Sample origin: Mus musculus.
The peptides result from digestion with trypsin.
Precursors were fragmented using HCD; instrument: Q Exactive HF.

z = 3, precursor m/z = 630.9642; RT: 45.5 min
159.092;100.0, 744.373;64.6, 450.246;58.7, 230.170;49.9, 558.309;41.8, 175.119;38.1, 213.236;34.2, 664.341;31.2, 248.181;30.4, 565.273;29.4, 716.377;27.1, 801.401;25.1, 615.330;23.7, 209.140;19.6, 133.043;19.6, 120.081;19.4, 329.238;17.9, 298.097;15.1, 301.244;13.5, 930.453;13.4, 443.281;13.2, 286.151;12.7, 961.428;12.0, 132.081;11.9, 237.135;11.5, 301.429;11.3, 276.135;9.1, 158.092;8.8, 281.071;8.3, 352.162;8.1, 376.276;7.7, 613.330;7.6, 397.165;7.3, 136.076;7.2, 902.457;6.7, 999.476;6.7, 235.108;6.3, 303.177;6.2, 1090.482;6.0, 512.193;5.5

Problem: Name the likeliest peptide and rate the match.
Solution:
1) [+229.1629]-VNDGEWC[+57.0215]HVDFQR (99%)

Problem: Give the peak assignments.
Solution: 175.12 -> y1 | 303.18 -> y2 | 450.25 -> y3 | 565.27 -> y4 | 664.34 -> y5 | 801.40 -> y6 | 961.43 -> y7 | 329.24 -> b1 | 443.28 -> b2 | 558.31 -> b3 | 615.33 -> b4 | 744.37 -> b5 | 930.45 -> b6 | 1090.48 -> b7 | 158.09 -> y1-NH3 | 286.15 -> y2-NH3 | 301.24 -> a1 | 716.38 -> a5 | 902.46 -> a6 | 209.14 -> internal HV-CO | 237.14 -> internal HV | 276.14 -> internal FQ | 298.10 -> internal C[+57.0215]H | 352.16 -> internal HVD | 397.17 -> internal C[+57.0215]HV | 512.19 -> internal C[+57.0215]HVD | 120.08 -> imm. F | 133.04 -> imm. C(cam) | 159.09 -> imm. W | 230.17 -> intact tag

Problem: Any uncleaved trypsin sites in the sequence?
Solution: Missed cleavages: none.